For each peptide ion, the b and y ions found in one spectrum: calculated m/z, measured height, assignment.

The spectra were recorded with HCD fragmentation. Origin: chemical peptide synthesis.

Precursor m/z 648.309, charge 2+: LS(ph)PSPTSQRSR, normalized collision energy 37
175.119	10	y1
262.151	6	y2
317.175	1	y5^2
416.225	36	y7^2
418.252	2	y3
459.741	7	y8^2
508.268	100	y9^2
546.311	2	y4
633.343	3	y5
734.390	3	y6
831.443	18	y7
918.475	9	y8
1015.528	2	y9

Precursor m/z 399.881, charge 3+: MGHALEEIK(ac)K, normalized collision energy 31
147.113	18	y1
215.655	4	y3^2
317.218	100	y2
320.150	3	b6^2
326.128	36	b3
397.165	33	b4
430.302	35	y3
505.287	3	y8^2
510.249	20	b5
533.798	6	y9^2
559.345	27	y4
639.292	12	b6
688.388	17	y5
768.334	6	b7
801.472	7	y6
872.509	16	y7

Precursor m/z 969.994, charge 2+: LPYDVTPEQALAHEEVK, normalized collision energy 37
147.113	16	y1
211.144	73	b2
246.181	18	y2
374.207	15	b3
375.224	17	y3
489.234	100	b4
504.266	36	y4
588.303	16	b5
625.822	7	y11^2
641.325	86	y5
676.346	4	y12^2
689.350	11	b6
712.362	57	y6
825.446	22	y7
847.407	2	b15^2
896.484	19	y8
915.446	1	b8
1024.542	11	y9
1043.504	1	b9
1114.542	1	b10
1153.585	8	y10
1250.638	70	y11
1351.685	22	y12
1450.754	6	y13
1565.781	8	y14
1728.844	4	y15

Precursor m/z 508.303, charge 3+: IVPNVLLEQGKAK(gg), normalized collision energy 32
213.160	56	b2
261.156	22	y1
323.188	4	y5^2
332.193	25	y2
387.709	2	y6^2
424.255	100	b4
444.251	2	y7^2
460.288	39	y3
500.793	2	y8^2
517.309	70	y4
523.324	11	b5
550.327	4	y9^2
607.349	1	y10^2
636.408	8	b6
645.368	31	y5
655.875	31	y11^2
705.409	2	y12^2
749.492	1	b7
774.410	45	y6
887.495	45	y7
1000.579	29	y8
1099.647	11	y9
1213.690	5	y10

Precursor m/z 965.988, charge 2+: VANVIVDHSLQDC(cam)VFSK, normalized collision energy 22
147.113	14	y1
171.113	5	b2
234.145	50	y2
285.156	38	b3
381.213	68	y3
384.224	70	b4
480.282	30	y4
497.308	66	b5
596.377	24	b6
640.312	100	y5
646.336	7	b12^2
711.404	30	b7
717.838	11	y12^2
726.351	8	b13^2
755.339	24	y6
774.380	32	y13^2
775.885	10	b14^2
823.914	13	y14^2
848.462	36	b8
880.935	36	y15^2
883.398	26	y7
892.935	13	b16^2
916.454	10	y16^2
935.495	24	b9
996.482	18	y8
1048.579	14	b10
1083.514	43	y9
1176.637	28	b11
1220.573	49	y10
1291.664	58	b12
1335.600	55	y11
1434.668	63	y12
1451.695	9	b13
1547.752	18	y13
1550.763	29	b14
1697.832	24	b15

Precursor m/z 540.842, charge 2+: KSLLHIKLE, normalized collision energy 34
148.060	75	y1
216.134	18	b2
261.145	100	y2
290.184	5	b5^2
320.195	10	y5^2
329.218	15	b3
346.726	3	b6^2
376.737	8	y6^2
389.239	88	y3
410.774	47	b7^2
433.279	10	y7^2
442.302	20	b4
467.316	68	b8^2
476.795	15	y8^2
502.324	35	y4
579.361	60	b5
639.382	70	y5
692.445	95	b6
752.466	25	y6
820.540	28	b7
865.551	18	y7
933.624	5	b8
952.583	43	y8

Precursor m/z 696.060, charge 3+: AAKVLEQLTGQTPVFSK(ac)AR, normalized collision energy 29
143.081	2	b2
175.119	3	y1
246.156	2	y2
271.176	4	b3
325.685	1	y5^2
370.245	9	b4
370.719	3	b7^2
416.262	3	y3
423.745	30	y7^2
427.261	1	b8^2
474.269	7	y8^2
477.785	7	b9^2
483.329	9	b5
503.294	15	y4
506.295	1	b10^2
570.325	1	b11^2
612.372	8	b6
620.848	6	b12^2
650.362	41	y5
740.430	10	b7
749.430	13	y6
846.483	100	y7
853.514	11	b8
947.531	14	y8
954.562	6	b9
1011.583	4	b10
1075.589	3	y9
1132.611	6	y10
1139.642	6	b11
1233.659	3	y11
1240.690	5	b12

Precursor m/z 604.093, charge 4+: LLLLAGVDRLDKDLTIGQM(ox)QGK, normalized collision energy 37
147.113	2	y1
204.134	8	y2
227.175	100	b2
332.193	9	y3
340.259	11	b3
389.200	2	y7^2
479.228	10	y4
607.287	5	y5
617.827	1	y11^2
630.663	1	y17^3
654.342	3	y18^3
664.308	46	y6
692.037	2	y19^3
729.732	2	y20^3
777.392	22	y7
809.933	3	y14^2
867.446	2	y15^2
878.440	16	y8
916.980	2	y16^2
945.491	12	y17^2
981.010	26	y18^2
991.524	6	y9
1037.552	7	y19^2
1106.551	3	y10
1234.646	2	y11

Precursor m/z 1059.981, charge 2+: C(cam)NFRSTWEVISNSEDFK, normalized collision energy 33
147.113	27	y1
275.081	6	b2
294.181	100	y2
409.208	22	y3
538.251	7	y4
541.230	8	b8^2
578.250	6	b4
590.764	7	b9^2
625.283	26	y5
739.326	17	y6
766.330	6	b6
826.358	52	y7
939.442	34	y8
952.409	15	b7
1038.510	8	y9
1081.452	56	b8
1167.553	5	y10
1180.520	56	b9
1293.604	54	b10
1380.636	16	b11
1494.679	8	b12

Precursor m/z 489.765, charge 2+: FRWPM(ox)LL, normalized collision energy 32
132.102	15	y1
245.186	35	y2
294.158	15	b4^2
304.177	23	b2
367.676	51	b5^2
392.221	16	y3
424.218	6	b6^2
489.274	10	y4
490.256	20	b3
734.344	100	b5
847.428	24	b6

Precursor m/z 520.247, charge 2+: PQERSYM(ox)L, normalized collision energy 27
132.102	8	y1
226.119	30	b2
279.137	16	y2
355.161	6	b3
381.182	20	b6^2
442.201	2	y3
454.700	100	b7^2
471.721	3	y7^2
598.294	6	b5
685.334	9	y5
761.358	34	b6
814.376	55	y6
908.393	14	b7
942.435	60	y7

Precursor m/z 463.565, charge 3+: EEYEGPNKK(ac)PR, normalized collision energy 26
175.119	2	y1
259.092	2	b2
272.172	12	y2
285.690	1	y4^2
342.711	1	y5^2
391.238	12	y6^2
419.748	100	y7^2
442.277	8	y3
484.270	39	y8^2
565.801	68	y9^2
570.372	4	y4
630.323	6	y10^2
684.415	3	y5
838.489	2	y7

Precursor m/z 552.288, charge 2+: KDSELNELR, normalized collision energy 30
175.119	18	y1
244.129	16	b2
288.203	15	y2
331.161	4	b3
417.246	5	y3
460.204	4	b4
531.289	21	y4
573.288	3	b5
644.373	30	y5
773.415	13	y6
816.373	6	b7
860.447	70	y7
929.457	3	b8
975.474	100	y8